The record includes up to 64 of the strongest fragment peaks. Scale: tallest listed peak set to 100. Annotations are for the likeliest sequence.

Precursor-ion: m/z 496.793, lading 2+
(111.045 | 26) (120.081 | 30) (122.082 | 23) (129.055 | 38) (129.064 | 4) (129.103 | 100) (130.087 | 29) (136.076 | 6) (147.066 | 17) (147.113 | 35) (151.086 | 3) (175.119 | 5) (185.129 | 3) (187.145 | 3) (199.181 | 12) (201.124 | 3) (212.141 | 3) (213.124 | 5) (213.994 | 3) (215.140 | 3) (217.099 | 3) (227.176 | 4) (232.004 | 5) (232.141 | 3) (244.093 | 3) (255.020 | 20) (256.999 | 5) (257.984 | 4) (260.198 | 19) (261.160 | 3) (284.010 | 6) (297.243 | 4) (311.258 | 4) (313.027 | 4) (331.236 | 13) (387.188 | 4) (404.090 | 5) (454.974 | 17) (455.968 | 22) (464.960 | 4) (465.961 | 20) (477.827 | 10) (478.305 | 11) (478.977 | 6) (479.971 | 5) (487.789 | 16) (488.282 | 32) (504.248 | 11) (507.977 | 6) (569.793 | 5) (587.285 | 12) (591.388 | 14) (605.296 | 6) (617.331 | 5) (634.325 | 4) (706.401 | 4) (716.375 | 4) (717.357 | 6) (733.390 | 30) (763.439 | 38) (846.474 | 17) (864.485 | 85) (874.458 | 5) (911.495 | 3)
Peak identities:
m/z 147.113: y1 +K
m/z 260.198: y2 +I
m/z 331.236: y3 +A
m/z 478.305: y4 +F
m/z 591.388: y5 +L
m/z 763.439: y7 +GD
m/z 864.485: y8 +T
m/z 733.390: b7
m/z 846.474: b8 +I
m/z 129.103: y1-H2O
m/z 130.087: y1-NH3
m/z 212.141: b2-H2O
m/z 213.124: b2-NH3
m/z 487.789: p-H2O++
m/z 488.282: p-NH3++
m/z 185.129: internal AI
m/z 261.160: internal LF
m/z 387.188: internal TGDL
m/z 120.081: immonium F
Hits: {"KTGDLFAIK": "99%"}
Molecular formula: C46H77N11O13
Theoretical neutral mass: 991.5702 Da
Explained intensity: 57%
From protein: Serine/threonine-protein kinase TBK1 (TBK1, Q9UHD2)
Residues: 30-38
Measured neutral mass: 991.571 Da

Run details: The sample material stems from Homo sapiens. For digestion, trypsin was used. Frag. method: HCD.